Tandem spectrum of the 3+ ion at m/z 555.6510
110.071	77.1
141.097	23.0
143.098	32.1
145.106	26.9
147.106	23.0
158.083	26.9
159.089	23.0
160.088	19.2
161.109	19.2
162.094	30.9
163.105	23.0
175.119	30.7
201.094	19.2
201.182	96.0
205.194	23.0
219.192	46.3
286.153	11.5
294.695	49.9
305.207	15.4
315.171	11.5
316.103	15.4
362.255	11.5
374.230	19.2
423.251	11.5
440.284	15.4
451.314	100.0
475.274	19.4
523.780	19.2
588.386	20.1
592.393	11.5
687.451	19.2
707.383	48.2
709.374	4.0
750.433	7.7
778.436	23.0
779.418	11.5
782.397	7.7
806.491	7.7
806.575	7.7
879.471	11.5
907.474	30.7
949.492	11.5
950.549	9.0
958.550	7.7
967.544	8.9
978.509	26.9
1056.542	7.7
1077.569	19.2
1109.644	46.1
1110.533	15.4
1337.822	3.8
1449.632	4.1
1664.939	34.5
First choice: [+304.2054]-STVDAEAVHK[+304.2054] [confident]
Calculated mass: 1663.9355 Da | Share of listed intensity explained: 37% | Cleavages seen: 6 of 9 | Source protein: DNA mismatch repair protein Msh6 (MSH6, P52701) | Location: 1343-1352 | Observed mass: 1663.931 Da
Assigned peaks: immonium H 110.071, y2++ 294.695, y1+ 451.314, b2-H2O+ 475.274, y2+ 588.386, y3+ 687.451, b4+ 707.383, a5+ 750.433, b5+ 778.436, b6+ 907.474, y6+ 958.550, b7+ 978.509, y7-NH3+ 1056.542, b8+ 1077.569

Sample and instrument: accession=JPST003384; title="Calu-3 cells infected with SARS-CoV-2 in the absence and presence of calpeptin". Sample: Homo sapiens. Proteins were cut into peptides with trypsin. The mass spectrometer used for acquisition was TripleTOF 5600.